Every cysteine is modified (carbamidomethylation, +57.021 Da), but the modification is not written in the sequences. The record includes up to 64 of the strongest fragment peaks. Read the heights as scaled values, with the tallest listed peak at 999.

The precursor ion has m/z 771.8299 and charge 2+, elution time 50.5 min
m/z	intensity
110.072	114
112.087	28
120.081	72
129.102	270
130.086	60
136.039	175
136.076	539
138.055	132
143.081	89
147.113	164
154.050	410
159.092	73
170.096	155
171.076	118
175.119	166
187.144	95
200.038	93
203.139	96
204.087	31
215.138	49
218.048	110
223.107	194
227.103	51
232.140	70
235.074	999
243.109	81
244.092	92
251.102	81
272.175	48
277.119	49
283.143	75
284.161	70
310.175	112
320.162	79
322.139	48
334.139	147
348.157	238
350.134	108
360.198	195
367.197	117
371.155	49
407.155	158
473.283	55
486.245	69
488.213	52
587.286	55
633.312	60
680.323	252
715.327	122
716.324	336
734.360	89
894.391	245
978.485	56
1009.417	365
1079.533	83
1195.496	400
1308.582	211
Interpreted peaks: y_1 175.12; y_2 232.14; y_4 360.20; y_5 473.28; y_6 633.31; y_7 734.36; y_8 894.39; y_9 1009.42; y_10 1195.50; y_11 1308.58; b_2 235.07; b_3 348.16; b_2-64 171.08; b_3-64 284.16; a_3 320.16; immonium R-17 112.09; immonium W 159.09
Top hit: SM[+15.9949]IWDCTCIGAGR
Estimated confidence: 99%
Modifications: oxidation on M2
Elemental formula: C62H99N19O21S3
Theoretical neutral mass: 1541.6425 Da
Share of listed intensity explained: 40%
Bond coverage: 10 of 12
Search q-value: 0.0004
Taxon: Equus caballus
Observed mass: 1541.645 Da
Order taken from the database: S1-M2, G10-A11

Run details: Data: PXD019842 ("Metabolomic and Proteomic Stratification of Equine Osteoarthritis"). The biological material was derived from Equus caballus. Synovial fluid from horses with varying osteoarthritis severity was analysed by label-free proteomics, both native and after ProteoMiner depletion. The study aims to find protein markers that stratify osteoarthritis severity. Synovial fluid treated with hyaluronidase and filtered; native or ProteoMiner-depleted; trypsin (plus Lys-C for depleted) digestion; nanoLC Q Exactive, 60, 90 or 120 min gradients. Sample details: material: synovial fluid; extract: ProteoMiner depleted. The digest was prepared with trypsin. What were the spectra measured on? Q Exactive.